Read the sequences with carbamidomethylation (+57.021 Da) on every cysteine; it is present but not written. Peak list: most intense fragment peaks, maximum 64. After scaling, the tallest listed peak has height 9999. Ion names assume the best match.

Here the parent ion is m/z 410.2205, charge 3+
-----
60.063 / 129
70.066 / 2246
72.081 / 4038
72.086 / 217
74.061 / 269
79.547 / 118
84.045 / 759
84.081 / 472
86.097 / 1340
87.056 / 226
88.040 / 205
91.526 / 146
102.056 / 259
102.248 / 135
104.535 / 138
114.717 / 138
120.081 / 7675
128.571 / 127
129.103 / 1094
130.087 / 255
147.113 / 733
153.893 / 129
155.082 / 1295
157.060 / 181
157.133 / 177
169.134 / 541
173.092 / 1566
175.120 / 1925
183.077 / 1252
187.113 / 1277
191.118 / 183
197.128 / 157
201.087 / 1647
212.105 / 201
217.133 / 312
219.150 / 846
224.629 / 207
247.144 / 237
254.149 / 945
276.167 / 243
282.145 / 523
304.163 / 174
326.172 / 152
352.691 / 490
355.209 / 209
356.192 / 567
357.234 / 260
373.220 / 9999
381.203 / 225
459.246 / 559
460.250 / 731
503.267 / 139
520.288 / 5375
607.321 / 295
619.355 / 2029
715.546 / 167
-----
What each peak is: 175.120 y1 +R; 276.167 y2 +T; 373.220 y3 +P; 187.113 y3++; 460.250 y4 +S; 607.321 y5 +F; 304.163 y5++; 247.144 b5++; 355.209 y3-H2O; 356.192 y3-NH3; 70.066 immonium P; 74.061 immonium T; 84.045 immonium E-H2O; 84.081 immonium K-NH3; 86.097 immonium L/I; 102.056 immonium E; 120.081 immonium F
Sequence: GHKLGEFSPTR (98%)
Modifications: none
Calculated monoisotopic mass: 1227.6360 Da
Intensity explained: 51%
Cleavages seen: 6 of 10

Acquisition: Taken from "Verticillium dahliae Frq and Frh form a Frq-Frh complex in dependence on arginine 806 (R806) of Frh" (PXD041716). Sample source (organism): Verticillium dahliae JR2. Sample conditions: strain: JR2; material: mycelium; medium: simulated xylem medium; time: 2 days; extract: GFP pull-down eluate. Digest: trypsin. Instrument used: Q Exactive HF. Fragment peaks have been charge-reduced to 1+ wherever their charge could be determined.